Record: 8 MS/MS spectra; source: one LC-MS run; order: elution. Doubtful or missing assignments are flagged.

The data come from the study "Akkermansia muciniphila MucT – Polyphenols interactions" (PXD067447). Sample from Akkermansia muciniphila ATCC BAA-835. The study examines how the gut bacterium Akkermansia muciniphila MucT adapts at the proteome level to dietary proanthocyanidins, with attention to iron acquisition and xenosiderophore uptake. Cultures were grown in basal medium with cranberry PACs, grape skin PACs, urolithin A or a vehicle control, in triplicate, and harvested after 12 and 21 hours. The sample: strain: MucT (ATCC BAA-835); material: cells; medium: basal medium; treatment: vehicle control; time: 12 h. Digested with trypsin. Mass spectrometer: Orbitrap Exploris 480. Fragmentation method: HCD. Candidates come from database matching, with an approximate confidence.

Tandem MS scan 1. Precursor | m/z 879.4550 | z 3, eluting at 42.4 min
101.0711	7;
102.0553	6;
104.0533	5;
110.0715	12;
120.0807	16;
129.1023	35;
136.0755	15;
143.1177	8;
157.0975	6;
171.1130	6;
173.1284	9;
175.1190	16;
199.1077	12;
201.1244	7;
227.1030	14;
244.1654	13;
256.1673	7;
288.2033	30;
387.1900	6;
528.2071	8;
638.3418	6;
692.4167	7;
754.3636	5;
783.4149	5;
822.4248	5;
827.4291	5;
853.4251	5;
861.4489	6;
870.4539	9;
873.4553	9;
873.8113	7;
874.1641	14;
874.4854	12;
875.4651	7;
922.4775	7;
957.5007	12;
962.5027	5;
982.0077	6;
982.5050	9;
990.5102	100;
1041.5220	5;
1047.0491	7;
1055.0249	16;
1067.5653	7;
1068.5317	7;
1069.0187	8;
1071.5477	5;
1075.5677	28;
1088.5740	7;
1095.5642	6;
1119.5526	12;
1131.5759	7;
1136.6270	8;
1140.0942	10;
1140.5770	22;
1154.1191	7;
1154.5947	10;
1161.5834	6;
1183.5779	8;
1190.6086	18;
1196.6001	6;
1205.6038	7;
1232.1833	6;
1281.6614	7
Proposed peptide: GVVTEGIPMVSRLNNFNGLYADLR via the M+1 peak
Confidence: probable, 90%
Alternative assignments: -
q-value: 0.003
Observed mass: 2635.343 Da (M+1 peak)
Residues the ladder does not order: G1-V2, P8-S11, R12-D22
Fragment annotation:
101.0711	7 <n/a>;
102.0553	6 <imm E>;
104.0533	5 <imm M>;
110.0715	12 <n/a>;
120.0807	16 <imm F>;
129.1023	35 <a2>;
136.0755	15 <imm Y>;
143.1177	8 <GI-CO internal>;
157.0975	6 <b2>;
171.1130	6 <GI internal>;
173.1284	9 <VT-CO internal>;
175.1190	16 <y1>;
199.1077	12 <n/a>;
201.1244	7 <VT internal>;
227.1030	14 <n/a>;
244.1654	13 <n/a>;
256.1673	7 <b3>;
288.2033	30 <y2>;
387.1900	6 <VTEG internal>;
528.2071	8 <n/a>;
638.3418	6 <n/a>;
692.4167	7 <n/a>;
754.3636	5 <n/a>;
783.4149	5 <y13 2+>;
822.4248	5 <n/a>;
827.4291	5 <n/a>;
853.4251	5 <n/a>;
861.4489	6 <n/a>;
870.4539	9 <n/a>;
873.4553	9 <parent-NH3 3+>;
873.8113	7 <n/a>;
874.1641	14 <n/a>;
874.4854	12 <n/a>;
875.4651	7 <n/a>;
922.4775	7 <n/a>;
957.5007	12 <n/a>;
962.5027	5 <n/a>;
982.0077	6 <y17-NH3 2+>;
982.5050	9 <y17-NH3 2+ iso1>;
990.5102	100 <y17 2+>;
1041.5220	5 <n/a>;
1047.0491	7 <y18 2+>;
1055.0249	16 <n/a>;
1067.5653	7 <n/a>;
1068.5317	7 <n/a>;
1069.0187	8 <n/a>;
1071.5477	5 <n/a>;
1075.5677	28 <y19 2+>;
1088.5740	7 <n/a>;
1095.5642	6 <n/a>;
1119.5526	12 <n/a>;
1131.5759	7 <y20-NH3 2+>;
1136.6270	8 <n/a>;
1140.0942	10 <y20 2+>;
1140.5770	22 <n/a>;
1154.1191	7 <n/a>;
1154.5947	10 <n/a>;
1161.5834	6 <n/a>;
1183.5779	8 <n/a>;
1190.6086	18 <y21 2+>;
1196.6001	6 <n/a>;
1205.6038	7 <n/a>;
1232.1833	6 <n/a>;
1281.6614	7 <n/a>

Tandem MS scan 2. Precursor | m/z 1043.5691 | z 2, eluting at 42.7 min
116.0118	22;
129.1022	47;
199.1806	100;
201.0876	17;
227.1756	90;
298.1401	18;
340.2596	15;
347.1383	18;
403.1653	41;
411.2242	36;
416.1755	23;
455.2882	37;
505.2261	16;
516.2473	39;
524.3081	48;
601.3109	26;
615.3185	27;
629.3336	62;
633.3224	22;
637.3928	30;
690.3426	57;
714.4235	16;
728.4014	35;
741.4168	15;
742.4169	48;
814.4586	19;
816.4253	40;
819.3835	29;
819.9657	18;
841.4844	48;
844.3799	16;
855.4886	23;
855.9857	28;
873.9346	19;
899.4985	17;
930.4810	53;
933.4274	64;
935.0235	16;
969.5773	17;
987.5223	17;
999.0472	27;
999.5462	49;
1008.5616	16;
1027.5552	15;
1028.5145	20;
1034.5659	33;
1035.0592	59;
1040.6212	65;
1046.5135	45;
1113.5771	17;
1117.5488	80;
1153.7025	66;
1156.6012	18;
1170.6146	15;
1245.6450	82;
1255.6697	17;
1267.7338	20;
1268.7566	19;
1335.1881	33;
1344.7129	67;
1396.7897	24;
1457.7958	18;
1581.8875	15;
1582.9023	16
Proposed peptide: LILDC(+71.04)IVKAINEGKGASAEA
Confidence: probable, 90%
Alternative assignments: -
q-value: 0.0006
Observed mass: 2085.124 Da
Residues the ladder does not order: S17-E19
Fragment annotation:
116.0118	22 <n/a>;
129.1022	47 <n/a>;
199.1806	100 <a2>;
201.0876	17 <y2-H2O>;
227.1756	90 <b2>;
298.1401	18 <n/a>;
340.2596	15 <b3>;
347.1383	18 <n/a>;
403.1653	41 <LDC(+71.04) internal>;
411.2242	36 <n/a>;
416.1755	23 <n/a>;
455.2882	37 <b4>;
505.2261	16 <y6>;
516.2473	39 <ILDC(+71.04) internal>;
524.3081	48 <n/a>;
601.3109	26 <n/a>;
615.3185	27 <n/a>;
629.3336	62 <b5>;
633.3224	22 <y7>;
637.3928	30 <n/a>;
690.3426	57 <y8>;
714.4235	16 <a6>;
728.4014	35 <n/a>;
741.4168	15 <n/a>;
742.4169	48 <b6>;
814.4586	19 <n/a>;
816.4253	40 <y16 2+>;
819.3835	29 <y9>;
819.9657	18 <b15 2+>;
841.4844	48 <b7>;
844.3799	16 <n/a>;
855.4886	23 <b16 2+>;
855.9857	28 <b16 2+ iso1>;
873.9346	19 <y17 2+>;
899.4985	17 <n/a>;
930.4810	53 <y18 2+>;
933.4274	64 <y10>;
935.0235	16 <n/a>;
969.5773	17 <b8>;
987.5223	17 <n/a>;
999.0472	27 <b19 2+>;
999.5462	49 <b19 2+ iso1>;
1008.5616	16 <n/a>;
1027.5552	15 <n/a>;
1028.5145	20 <n/a>;
1034.5659	33 <parent-H2O 2+>;
1035.0592	59 <parent-NH3 2+>;
1040.6212	65 <b9>;
1046.5135	45 <y11>;
1113.5771	17 <n/a>;
1117.5488	80 <y12>;
1153.7025	66 <b10>;
1156.6012	18 <n/a>;
1170.6146	15 <n/a>;
1245.6450	82 <y13>;
1255.6697	17 <n/a>;
1267.7338	20 <b11>;
1268.7566	19 <n/a>;
1335.1881	33 <n/a>;
1344.7129	67 <y14>;
1396.7897	24 <b12>;
1457.7958	18 <y15>;
1581.8875	15 <n/a>;
1582.9023	16 <n/a>

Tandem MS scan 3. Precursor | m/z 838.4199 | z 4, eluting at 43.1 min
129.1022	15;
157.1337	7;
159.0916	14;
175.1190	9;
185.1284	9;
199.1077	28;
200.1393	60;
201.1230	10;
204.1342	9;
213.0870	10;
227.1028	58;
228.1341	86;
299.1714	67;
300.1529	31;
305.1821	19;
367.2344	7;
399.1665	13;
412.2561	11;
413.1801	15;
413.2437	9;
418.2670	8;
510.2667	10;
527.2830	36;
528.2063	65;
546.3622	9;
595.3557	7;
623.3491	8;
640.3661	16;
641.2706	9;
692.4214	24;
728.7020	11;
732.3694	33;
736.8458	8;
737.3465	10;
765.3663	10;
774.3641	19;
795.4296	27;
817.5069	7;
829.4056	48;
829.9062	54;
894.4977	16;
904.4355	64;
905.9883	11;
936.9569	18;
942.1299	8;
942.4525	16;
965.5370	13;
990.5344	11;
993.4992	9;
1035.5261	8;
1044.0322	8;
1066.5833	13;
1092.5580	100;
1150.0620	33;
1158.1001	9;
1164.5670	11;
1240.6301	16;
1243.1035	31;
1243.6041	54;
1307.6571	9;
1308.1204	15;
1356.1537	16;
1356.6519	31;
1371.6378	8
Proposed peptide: NLALDLPEWDPTLCIQCGKC(+71.04)TAVCPHAVIR
Confidence: probable, 90%
Alternative assignments: -
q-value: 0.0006
Observed mass: 3349.650 Da
Residues the ladder does not order: N1-L2, P7-E8, C14-K19, P25-I29
Fragment annotation:
129.1022	15 <n/a>;
157.1337	7 <LA-CO internal>;
159.0916	14 <imm W>;
175.1190	9 <y1>;
185.1284	9 <LA internal>;
199.1077	28 <PT internal>;
200.1393	60 <a2>;
201.1230	10 <n/a>;
204.1342	9 <n/a>;
213.0870	10 <DP internal>;
227.1028	58 <PE internal>;
228.1341	86 <b2>;
299.1714	67 <b3>;
300.1529	31 <ALD internal>;
305.1821	19 <n/a>;
367.2344	7 <n/a>;
399.1665	13 <WDP internal>;
412.2561	11 <b4>;
413.1801	15 <PEW internal>;
413.2437	9 <n/a>;
418.2670	8 <n/a>;
510.2667	10 <n/a>;
527.2830	36 <b5>;
528.2063	65 <PEWD internal>;
546.3622	9 <n/a>;
595.3557	7 <n/a>;
623.3491	8 <n/a>;
640.3661	16 <b6>;
641.2706	9 <n/a>;
692.4214	24 <y6>;
728.7020	11 <y20 3+>;
732.3694	33 <n/a>;
736.8458	8 <n/a>;
737.3465	10 <n/a>;
765.3663	10 <n/a>;
774.3641	19 <n/a>;
795.4296	27 <y7>;
817.5069	7 <n/a>;
829.4056	48 <n/a>;
829.9062	54 <n/a>;
894.4977	16 <y8>;
904.4355	64 <y24 3+>;
905.9883	11 <n/a>;
936.9569	18 <y17 2+>;
942.1299	8 <y25 3+>;
942.4525	16 <n/a>;
965.5370	13 <y9>;
990.5344	11 <n/a>;
993.4992	9 <y18 2+>;
1035.5261	8 <n/a>;
1044.0322	8 <y19 2+>;
1066.5833	13 <y10>;
1092.5580	100 <y20 2+>;
1150.0620	33 <y21 2+>;
1158.1001	9 <n/a>;
1164.5670	11 <n/a>;
1240.6301	16 <y11>;
1243.1035	31 <y22 2+>;
1243.6041	54 <y22 2+ iso1>;
1307.6571	9 <n/a>;
1308.1204	15 <n/a>;
1356.1537	16 <y24 2+>;
1356.6519	31 <y24 2+ iso1>;
1371.6378	8 <n/a>

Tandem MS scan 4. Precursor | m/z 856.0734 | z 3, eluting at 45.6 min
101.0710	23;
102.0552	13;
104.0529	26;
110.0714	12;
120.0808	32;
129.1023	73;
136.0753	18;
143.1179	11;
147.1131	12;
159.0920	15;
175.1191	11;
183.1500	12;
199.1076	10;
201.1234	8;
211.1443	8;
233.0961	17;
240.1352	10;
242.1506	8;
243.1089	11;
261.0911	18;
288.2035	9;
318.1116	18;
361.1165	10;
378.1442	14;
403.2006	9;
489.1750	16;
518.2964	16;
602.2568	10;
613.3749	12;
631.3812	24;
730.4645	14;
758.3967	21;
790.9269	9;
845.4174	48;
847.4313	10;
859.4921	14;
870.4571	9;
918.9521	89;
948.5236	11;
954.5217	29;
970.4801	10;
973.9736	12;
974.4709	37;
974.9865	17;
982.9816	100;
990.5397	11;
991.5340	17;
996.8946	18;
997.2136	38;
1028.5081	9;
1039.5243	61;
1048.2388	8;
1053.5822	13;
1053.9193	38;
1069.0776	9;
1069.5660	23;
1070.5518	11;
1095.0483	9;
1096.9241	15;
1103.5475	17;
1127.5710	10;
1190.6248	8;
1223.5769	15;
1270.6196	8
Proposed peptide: MDNQLQFC(+71.04)TVEEAVEEIRQGR
Confidence: possible, 40%
Alternative assignments: something unlisted (possible, 60%)
Observed mass: 2565.198 Da
Fragment annotation:
101.0710	23 <imm Q>;
102.0552	13 <imm E>;
104.0529	26 <imm M>;
110.0714	12 <n/a>;
120.0808	32 <imm F>;
129.1023	73 <n/a>;
136.0753	18 <n/a>;
143.1179	11 <n/a>;
147.1131	12 <n/a>;
159.0920	15 <n/a>;
175.1191	11 <y1>;
183.1500	12 <n/a>;
199.1076	10 <n/a>;
201.1234	8 <TV internal>;
211.1443	8 <n/a>;
233.0961	17 <n/a>;
240.1352	10 <n/a>;
242.1506	8 <QL internal>;
243.1089	11 <NQ internal>;
261.0911	18 <n/a>;
288.2035	9 <n/a>;
318.1116	18 <n/a>;
361.1165	10 <b3>;
378.1442	14 <n/a>;
403.2006	9 <n/a>;
489.1750	16 <b4>;
518.2964	16 <n/a>;
602.2568	10 <b5>;
613.3749	12 <n/a>;
631.3812	24 <n/a>;
730.4645	14 <n/a>;
758.3967	21 <y13 2+>;
790.9269	9 <n/a>;
845.4174	48 <y14 2+>;
847.4313	10 <n/a>;
859.4921	14 <n/a>;
870.4571	9 <y7-NH3>;
918.9521	89 <y15 2+>;
948.5236	11 <n/a>;
954.5217	29 <n/a>;
970.4801	10 <n/a>;
973.9736	12 <y16-H2O 2+>;
974.4709	37 <y16-NH3 2+>;
974.9865	17 <n/a>;
982.9816	100 <y16 2+>;
990.5397	11 <n/a>;
991.5340	17 <n/a>;
996.8946	18 <n/a>;
997.2136	38 <n/a>;
1028.5081	9 <n/a>;
1039.5243	61 <y17 2+>;
1048.2388	8 <n/a>;
1053.5822	13 <n/a>;
1053.9193	38 <n/a>;
1069.0776	9 <n/a>;
1069.5660	23 <n/a>;
1070.5518	11 <n/a>;
1095.0483	9 <y18-NH3 2+>;
1096.9241	15 <n/a>;
1103.5475	17 <y18 2+>;
1127.5710	10 <n/a>;
1190.6248	8 <n/a>;
1223.5769	15 <n/a>;
1270.6196	8 <n/a>

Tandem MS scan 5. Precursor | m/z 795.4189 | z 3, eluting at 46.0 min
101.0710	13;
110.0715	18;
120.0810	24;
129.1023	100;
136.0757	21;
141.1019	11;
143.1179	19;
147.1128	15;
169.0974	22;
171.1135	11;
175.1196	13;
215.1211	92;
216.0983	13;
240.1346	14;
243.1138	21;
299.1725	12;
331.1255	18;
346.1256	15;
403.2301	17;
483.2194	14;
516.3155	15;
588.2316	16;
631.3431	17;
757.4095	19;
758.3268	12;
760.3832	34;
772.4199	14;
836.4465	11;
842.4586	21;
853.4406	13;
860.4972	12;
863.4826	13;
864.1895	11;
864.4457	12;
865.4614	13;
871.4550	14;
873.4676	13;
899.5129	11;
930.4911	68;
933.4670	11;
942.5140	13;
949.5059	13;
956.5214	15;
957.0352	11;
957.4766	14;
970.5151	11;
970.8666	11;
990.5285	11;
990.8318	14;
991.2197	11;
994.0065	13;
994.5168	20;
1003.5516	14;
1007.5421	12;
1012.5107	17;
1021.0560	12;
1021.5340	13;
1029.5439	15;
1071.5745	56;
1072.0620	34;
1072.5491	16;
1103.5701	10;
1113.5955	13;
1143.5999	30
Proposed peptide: (+26.02)-CITEDLGIKLENVGIEDLGQAK
Confidence: probable, 85%
Alternative assignments: something unlisted (unlikely, 15%)
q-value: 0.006
Observed mass: 2383.235 Da
Residues the ladder does not order: C1-I2, K9-E11, G19-A21
Fragment annotation:
101.0710	13 <imm Q>;
110.0715	18 <n/a>;
120.0810	24 <n/a>;
129.1023	100 <y1-H2O>;
136.0757	21 <n/a>;
141.1019	11 <n/a>;
143.1179	19 <LG-CO internal>;
147.1128	15 <y1>;
169.0974	22 <n/a>;
171.1135	11 <LG internal>;
175.1196	13 <n/a>;
215.1211	92 <a2>;
216.0983	13 <n/a>;
240.1346	14 <n/a>;
243.1138	21 <b2>;
299.1725	12 <LGQ internal>;
331.1255	18 <n/a>;
346.1256	15 <TED internal>;
403.2301	17 <y4>;
483.2194	14 <n/a>;
516.3155	15 <y5>;
588.2316	16 <b5>;
631.3431	17 <y6>;
757.4095	19 <y14 2+>;
758.3268	12 <b7>;
760.3832	34 <y7>;
772.4199	14 <n/a>;
836.4465	11 <n/a>;
842.4586	21 <y16 2+>;
853.4406	13 <n/a>;
860.4972	12 <n/a>;
863.4826	13 <n/a>;
864.1895	11 <n/a>;
864.4457	12 <n/a>;
865.4614	13 <n/a>;
871.4550	14 <n/a>;
873.4676	13 <y8>;
899.5129	11 <n/a>;
930.4911	68 <y9>;
933.4670	11 <n/a>;
942.5140	13 <n/a>;
949.5059	13 <n/a>;
956.5214	15 <y18 2+>;
957.0352	11 <n/a>;
957.4766	14 <n/a>;
970.5151	11 <n/a>;
970.8666	11 <n/a>;
990.5285	11 <n/a>;
990.8318	14 <n/a>;
991.2197	11 <n/a>;
994.0065	13 <n/a>;
994.5168	20 <n/a>;
1003.5516	14 <n/a>;
1007.5421	12 <n/a>;
1012.5107	17 <y10-NH3>;
1021.0560	12 <y19 2+>;
1021.5340	13 <n/a>;
1029.5439	15 <y10>;
1071.5745	56 <y20 2+>;
1072.0620	34 <n/a>;
1072.5491	16 <n/a>;
1103.5701	10 <n/a>;
1113.5955	13 <n/a>;
1143.5999	30 <y11>

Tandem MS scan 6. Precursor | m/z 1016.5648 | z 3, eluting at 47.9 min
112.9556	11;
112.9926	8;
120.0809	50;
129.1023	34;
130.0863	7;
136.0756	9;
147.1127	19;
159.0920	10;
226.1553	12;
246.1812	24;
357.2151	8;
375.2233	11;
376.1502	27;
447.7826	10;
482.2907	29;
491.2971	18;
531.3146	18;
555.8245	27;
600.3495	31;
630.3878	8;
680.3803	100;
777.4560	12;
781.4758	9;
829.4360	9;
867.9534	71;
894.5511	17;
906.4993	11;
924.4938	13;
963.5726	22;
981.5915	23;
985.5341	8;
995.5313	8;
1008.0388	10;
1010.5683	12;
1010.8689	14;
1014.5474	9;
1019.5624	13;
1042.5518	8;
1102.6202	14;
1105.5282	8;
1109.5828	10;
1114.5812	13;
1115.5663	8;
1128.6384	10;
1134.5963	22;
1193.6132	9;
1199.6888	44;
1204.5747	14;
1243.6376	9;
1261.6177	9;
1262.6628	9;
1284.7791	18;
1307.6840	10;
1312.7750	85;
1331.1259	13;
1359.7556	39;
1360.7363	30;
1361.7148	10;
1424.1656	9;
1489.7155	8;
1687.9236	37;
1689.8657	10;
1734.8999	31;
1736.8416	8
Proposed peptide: NLRLVNALSFALPYDPKDLEFVGVEVK via the M+1 peak
Confidence: confident, 99%
Alternative assignments: -
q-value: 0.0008
Observed mass: 3046.673 Da (M+1 peak)
Residues the ladder does not order: N1-A7, P13-D15, P16-K17, G23-V24
Fragment annotation:
112.9556	11 <n/a>;
112.9926	8 <n/a>;
120.0809	50 <imm F>;
129.1023	34 <y1-H2O>;
130.0863	7 <y1-NH3>;
136.0756	9 <imm Y>;
147.1127	19 <y1>;
159.0920	10 <n/a>;
226.1553	12 <PK internal>;
246.1812	24 <y2>;
357.2151	8 <y3-H2O>;
375.2233	11 <y3>;
376.1502	27 <PYD internal>;
447.7826	10 <b8 2+>;
482.2907	29 <b9-H2O 2+>;
491.2971	18 <b9 2+>;
531.3146	18 <y5>;
555.8245	27 <b10-H2O 2+>;
600.3495	31 <b11 2+>;
630.3878	8 <y6>;
680.3803	100 <y12 2+>;
777.4560	12 <y7>;
781.4758	9 <b7>;
829.4360	9 <n/a>;
867.9534	71 <y15 2+>;
894.5511	17 <b8>;
906.4993	11 <y8>;
924.4938	13 <y16 2+>;
963.5726	22 <b9-H2O>;
981.5915	23 <b9>;
985.5341	8 <n/a>;
995.5313	8 <n/a>;
1008.0388	10 <n/a>;
1010.5683	12 <parent-NH3 3+>;
1010.8689	14 <n/a>;
1014.5474	9 <b18 2+>;
1019.5624	13 <y9>;
1042.5518	8 <n/a>;
1102.6202	14 <n/a>;
1105.5282	8 <n/a>;
1109.5828	10 <n/a>;
1114.5812	13 <n/a>;
1115.5663	8 <n/a>;
1128.6384	10 <b10>;
1134.5963	22 <y10>;
1193.6132	9 <n/a>;
1199.6888	44 <b11>;
1204.5747	14 <n/a>;
1243.6376	9 <n/a>;
1261.6177	9 <n/a>;
1262.6628	9 <n/a>;
1284.7791	18 <a12>;
1307.6840	10 <n/a>;
1312.7750	85 <b12>;
1331.1259	13 <n/a>;
1359.7556	39 <y12>;
1360.7363	30 <n/a>;
1361.7148	10 <n/a>;
1424.1656	9 <n/a>;
1489.7155	8 <n/a>;
1687.9236	37 <b15>;
1689.8657	10 <n/a>;
1734.8999	31 <y15>;
1736.8416	8 <n/a>

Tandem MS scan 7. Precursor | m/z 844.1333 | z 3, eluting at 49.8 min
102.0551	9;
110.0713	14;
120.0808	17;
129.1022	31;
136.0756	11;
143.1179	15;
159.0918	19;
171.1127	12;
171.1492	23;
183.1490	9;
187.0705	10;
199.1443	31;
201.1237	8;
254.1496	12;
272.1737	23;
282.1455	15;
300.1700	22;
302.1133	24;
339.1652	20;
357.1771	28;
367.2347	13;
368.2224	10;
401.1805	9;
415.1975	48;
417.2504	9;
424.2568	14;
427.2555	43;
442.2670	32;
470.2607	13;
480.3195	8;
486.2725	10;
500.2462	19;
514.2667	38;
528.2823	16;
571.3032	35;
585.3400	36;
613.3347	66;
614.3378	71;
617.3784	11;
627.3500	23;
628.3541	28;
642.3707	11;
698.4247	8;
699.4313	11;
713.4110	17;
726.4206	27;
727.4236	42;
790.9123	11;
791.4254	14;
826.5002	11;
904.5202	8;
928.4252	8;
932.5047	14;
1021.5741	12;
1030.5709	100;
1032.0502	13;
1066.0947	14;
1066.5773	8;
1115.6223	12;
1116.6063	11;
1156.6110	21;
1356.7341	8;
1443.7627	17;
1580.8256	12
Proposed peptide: EGLGIPVGIIHSSLGGSEIAAWLPR via the M+1 peak
Confidence: probable, 90%
Alternative assignments: EGLGIPVGIIHSSLGGSEIAAWIPR via the M+1 peak (unlikely, 10%)
Mass alone cannot separate the I and L versions.
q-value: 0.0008
Observed mass: 2529.378 Da (M+1 peak)
Residues the ladder does not order: E1-G2, P6-V7, G8-I10, S13-L14, G15-E18, A21-L23, P24-R25
Fragment annotation (top candidate):
102.0551	9 <a1>;
110.0713	14 <imm H>;
120.0808	17 <n/a>;
129.1022	31 <n/a>;
136.0756	11 <n/a>;
143.1179	15 <n/a>;
159.0918	19 <imm W>;
171.1127	12 <n/a>;
171.1492	23 <n/a>;
183.1490	9 <n/a>;
187.0705	10 <b2>;
199.1443	31 <n/a>;
201.1237	8 <n/a>;
254.1496	12 <PVG internal>;
272.1737	23 <y2>;
282.1455	15 <b3-H2O>;
300.1700	22 <n/a>;
302.1133	24 <n/a>;
339.1652	20 <b4-H2O>;
357.1771	28 <b4>;
367.2347	13 <GIPV internal>;
368.2224	10 <n/a>;
401.1805	9 <n/a>;
415.1975	48 <n/a>;
417.2504	9 <n/a>;
424.2568	14 <n/a>;
427.2555	43 <n/a>;
442.2670	32 <a5>;
470.2607	13 <b5>;
480.3195	8 <PVGII internal>;
486.2725	10 <n/a>;
500.2462	19 <n/a>;
514.2667	38 <n/a>;
528.2823	16 <n/a>;
571.3032	35 <n/a>;
585.3400	36 <n/a>;
613.3347	66 <n/a>;
614.3378	71 <n/a>;
617.3784	11 <PVGIIH internal>;
627.3500	23 <n/a>;
628.3541	28 <n/a>;
642.3707	11 <y5>;
698.4247	8 <n/a>;
699.4313	11 <n/a>;
713.4110	17 <y6>;
726.4206	27 <n/a>;
727.4236	42 <n/a>;
790.9123	11 <y15 2+>;
791.4254	14 <n/a>;
826.5002	11 <y7>;
904.5202	8 <n/a>;
928.4252	8 <n/a>;
932.5047	14 <y18 2+>;
1021.5741	12 <y20-H2O 2+>;
1030.5709	100 <y20 2+>;
1032.0502	13 <n/a>;
1066.0947	14 <n/a>;
1066.5773	8 <n/a>;
1115.6223	12 <y22 2+>;
1116.6063	11 <n/a>;
1156.6110	21 <y11>;
1356.7341	8 <y13>;
1443.7627	17 <y14>;
1580.8256	12 <y15>

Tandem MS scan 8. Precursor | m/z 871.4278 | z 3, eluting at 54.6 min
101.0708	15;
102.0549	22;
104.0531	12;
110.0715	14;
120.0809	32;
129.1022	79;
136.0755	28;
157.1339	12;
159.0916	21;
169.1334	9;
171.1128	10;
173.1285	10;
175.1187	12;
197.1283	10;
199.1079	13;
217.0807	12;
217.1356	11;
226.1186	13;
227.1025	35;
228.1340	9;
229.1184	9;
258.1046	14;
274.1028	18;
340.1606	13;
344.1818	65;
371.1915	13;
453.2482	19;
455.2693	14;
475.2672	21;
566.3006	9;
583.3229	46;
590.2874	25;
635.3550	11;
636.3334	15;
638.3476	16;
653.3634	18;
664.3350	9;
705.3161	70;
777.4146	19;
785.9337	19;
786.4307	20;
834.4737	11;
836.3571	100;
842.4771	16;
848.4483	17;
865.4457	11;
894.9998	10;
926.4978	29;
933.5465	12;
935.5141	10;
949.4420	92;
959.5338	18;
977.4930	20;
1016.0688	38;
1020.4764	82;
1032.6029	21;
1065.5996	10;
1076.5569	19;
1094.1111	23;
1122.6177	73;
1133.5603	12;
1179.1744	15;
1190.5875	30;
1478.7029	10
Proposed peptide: AWKMFLAEVSEEGLALMDDQTAR via the M+1 peak
Confidence: confident, 99%
Alternative assignments: -
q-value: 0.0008
Observed mass: 2611.262 Da (M+1 peak)
Residues the ladder does not order: A1-F5, S10-E12, Q20-A22
Fragment annotation:
101.0708	15 <imm Q>;
102.0549	22 <imm E>;
104.0531	12 <imm M>;
110.0715	14 <n/a>;
120.0809	32 <imm F>;
129.1022	79 <n/a>;
136.0755	28 <n/a>;
157.1339	12 <n/a>;
159.0916	21 <imm W>;
169.1334	9 <n/a>;
171.1128	10 <n/a>;
173.1285	10 <n/a>;
175.1187	12 <y1>;
197.1283	10 <n/a>;
199.1079	13 <n/a>;
217.0807	12 <n/a>;
217.1356	11 <n/a>;
226.1186	13 <n/a>;
227.1025	35 <n/a>;
228.1340	9 <n/a>;
229.1184	9 <n/a>;
258.1046	14 <n/a>;
274.1028	18 <n/a>;
340.1606	13 <n/a>;
344.1818	65 <n/a>;
371.1915	13 <EGLA internal>;
453.2482	19 <n/a>;
455.2693	14 <n/a>;
475.2672	21 <y4>;
566.3006	9 <n/a>;
583.3229	46 <n/a>;
590.2874	25 <y5>;
635.3550	11 <n/a>;
636.3334	15 <a5>;
638.3476	16 <n/a>;
653.3634	18 <n/a>;
664.3350	9 <b5>;
705.3161	70 <y6>;
777.4146	19 <b6>;
785.9337	19 <n/a>;
786.4307	20 <n/a>;
834.4737	11 <n/a>;
836.3571	100 <y7>;
842.4771	16 <n/a>;
848.4483	17 <b7>;
865.4457	11 <n/a>;
894.9998	10 <n/a>;
926.4978	29 <n/a>;
933.5465	12 <n/a>;
935.5141	10 <n/a>;
949.4420	92 <y8>;
959.5338	18 <n/a>;
977.4930	20 <b8>;
1016.0688	38 <n/a>;
1020.4764	82 <y9>;
1032.6029	21 <n/a>;
1065.5996	10 <n/a>;
1076.5569	19 <b9>;
1094.1111	23 <n/a>;
1122.6177	73 <n/a>;
1133.5603	12 <y10>;
1179.1744	15 <n/a>;
1190.5875	30 <y11>;
1478.7029	10 <b13>